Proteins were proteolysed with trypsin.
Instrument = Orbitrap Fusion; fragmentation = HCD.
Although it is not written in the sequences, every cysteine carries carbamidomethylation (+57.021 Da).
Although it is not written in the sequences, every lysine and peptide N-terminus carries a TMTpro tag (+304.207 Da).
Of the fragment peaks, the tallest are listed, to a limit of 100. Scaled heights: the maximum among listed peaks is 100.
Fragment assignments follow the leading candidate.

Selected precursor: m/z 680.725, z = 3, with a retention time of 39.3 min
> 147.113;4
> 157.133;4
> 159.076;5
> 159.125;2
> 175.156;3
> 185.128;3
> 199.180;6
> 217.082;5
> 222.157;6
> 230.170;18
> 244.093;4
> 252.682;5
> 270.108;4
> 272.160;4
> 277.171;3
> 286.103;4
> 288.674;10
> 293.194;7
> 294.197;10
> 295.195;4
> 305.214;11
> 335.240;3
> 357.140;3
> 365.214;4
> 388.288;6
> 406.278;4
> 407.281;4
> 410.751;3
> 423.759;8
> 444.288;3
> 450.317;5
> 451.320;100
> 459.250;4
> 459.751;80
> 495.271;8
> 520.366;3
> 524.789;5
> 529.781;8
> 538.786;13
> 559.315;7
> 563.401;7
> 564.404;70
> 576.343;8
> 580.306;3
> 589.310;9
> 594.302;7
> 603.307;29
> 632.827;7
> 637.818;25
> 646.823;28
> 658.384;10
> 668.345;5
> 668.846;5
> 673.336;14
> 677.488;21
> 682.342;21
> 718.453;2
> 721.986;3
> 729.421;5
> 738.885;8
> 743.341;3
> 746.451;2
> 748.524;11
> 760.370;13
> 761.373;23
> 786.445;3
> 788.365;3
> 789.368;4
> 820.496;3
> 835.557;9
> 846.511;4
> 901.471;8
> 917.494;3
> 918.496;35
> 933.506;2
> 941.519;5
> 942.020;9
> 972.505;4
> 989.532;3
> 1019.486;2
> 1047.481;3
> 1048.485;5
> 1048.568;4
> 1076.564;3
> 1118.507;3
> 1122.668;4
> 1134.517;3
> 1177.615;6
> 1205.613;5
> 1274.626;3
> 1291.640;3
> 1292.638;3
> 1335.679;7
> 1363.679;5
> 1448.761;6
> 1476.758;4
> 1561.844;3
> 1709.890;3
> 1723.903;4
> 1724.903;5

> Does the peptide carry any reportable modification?
None to report.

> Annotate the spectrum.
y1: 451.32
y2: 564.40
y3: 677.49
y4: 748.52
y5: 835.56
y8: 1122.67
b2: 576.34
b2(2+): 288.67
b4: 746.45
b6: 918.50
b6(2+): 459.75
b7: 989.53
b7(2+): 495.27
b8: 1076.56
b8(2+): 538.79
b9: 1205.61
b9(2+): 603.31
b10: 1292.64
b10(2+): 646.82
b11: 1363.68
b11(2+): 682.34
b12: 1476.76
b12(2+): 738.89
y13-18: 1561.84
b2-17: 559.32
b3-17: 658.38
b4-17: 729.42
b4-17(2+): 365.21
b5-17: 786.45
b6-17: 901.47
b7-17: 972.51
b8-18(2+): 529.78
b9-18(2+): 594.30
b10-18: 1274.63
b10-18(2+): 637.82
b11-18(2+): 673.34
a4: 718.45
a8: 1048.57
a9: 1177.62
a11: 1335.68
a12: 1448.76
AL-28 internal: 157.13
AS internal: 159.08
AL internal: 185.13
SE internal: 217.08
AGD internal: 244.09
SAL internal: 272.16
tag ion: 305.21

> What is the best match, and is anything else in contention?
RDVAGDASESALLK
Posterior probability: 0.99

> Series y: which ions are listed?
y1, y2, y3, y4, y5 and y8.